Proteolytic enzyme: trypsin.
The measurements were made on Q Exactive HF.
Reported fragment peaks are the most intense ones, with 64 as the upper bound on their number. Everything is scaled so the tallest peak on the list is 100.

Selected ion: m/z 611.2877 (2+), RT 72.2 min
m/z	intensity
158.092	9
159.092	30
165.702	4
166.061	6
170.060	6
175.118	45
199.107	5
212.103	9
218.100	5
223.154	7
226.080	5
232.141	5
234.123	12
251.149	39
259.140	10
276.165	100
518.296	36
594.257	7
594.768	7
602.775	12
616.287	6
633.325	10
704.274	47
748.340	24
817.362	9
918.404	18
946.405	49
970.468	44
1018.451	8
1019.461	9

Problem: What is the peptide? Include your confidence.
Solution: WMRDDLETR
Confidence: 0.99

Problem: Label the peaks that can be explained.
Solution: y1-NH3 = 158.09; W immonium = 159.09; y1 = 175.12; y2-NH3 = 259.14; y2 = 276.17; y4 = 518.30; prec-NH3++ = 602.78; y5-NH3 = 616.29; y5 = 633.33; b5 = 704.27; y6 = 748.34; b6 = 817.36; a7 = 918.40; b7 = 946.41; y8-NH3 = 1018.45; y8-NH3 isotope = 1019.46

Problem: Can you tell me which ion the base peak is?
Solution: That peak, m/z 276.165, is y2: the last 2 residues (TR), charge 1+.

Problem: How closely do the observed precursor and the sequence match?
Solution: Calculated m/z: 611.2877; error: 0.0 ppm.